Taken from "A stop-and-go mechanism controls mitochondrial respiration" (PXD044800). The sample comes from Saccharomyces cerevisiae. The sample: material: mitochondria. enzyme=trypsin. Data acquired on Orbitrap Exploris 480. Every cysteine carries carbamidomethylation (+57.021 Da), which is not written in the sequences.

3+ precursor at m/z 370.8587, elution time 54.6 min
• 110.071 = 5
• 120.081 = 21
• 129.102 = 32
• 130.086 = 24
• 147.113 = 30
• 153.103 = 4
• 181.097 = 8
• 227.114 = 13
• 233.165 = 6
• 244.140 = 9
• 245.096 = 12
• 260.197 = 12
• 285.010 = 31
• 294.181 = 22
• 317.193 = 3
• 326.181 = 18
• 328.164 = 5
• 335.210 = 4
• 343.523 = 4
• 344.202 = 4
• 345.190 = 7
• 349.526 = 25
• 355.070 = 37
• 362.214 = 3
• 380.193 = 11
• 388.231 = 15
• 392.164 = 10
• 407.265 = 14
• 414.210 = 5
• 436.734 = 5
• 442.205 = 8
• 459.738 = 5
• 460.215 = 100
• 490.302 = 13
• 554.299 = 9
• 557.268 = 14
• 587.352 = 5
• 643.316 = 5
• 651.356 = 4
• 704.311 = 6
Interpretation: SRTDPM(+15.99)FLK 99%
PTMs: oxidation on M6
Calculated monoisotopic mass: 1109.5539 Da
Mass error: +0.3 ppm
Share of listed intensity explained: 72%
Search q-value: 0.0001
Protein: Mitochondrial escape protein 2 (YME2, P32843)
Position in protein: 419-427
Protein's organism: Saccharomyces cerevisiae
Neutral mass: 1109.554 Da
Stretches of unproven order: S1-R2
Peaks accounted for: 147.113 y1, 260.197 y2, 407.265 y3, 554.299 y4, 651.356 y5, 326.181 y5(2+), 244.140 b2, 345.190 b3, 460.215 b4, 557.268 b5, 129.102 y1-H2O, 130.086 y1-NH3, 490.302 y4-CH4SO, 587.352 y5-CH4SO, 294.181 y5-CH4SO(2+), 227.114 b2-NH3, 328.164 b3-NH3, 442.205 b4-H2O, 317.193 a3, 349.526 p-CH4SO(3+), 245.096 internal PM(+15.99), 392.164 internal PM(+15.99)F, 120.081 immonium F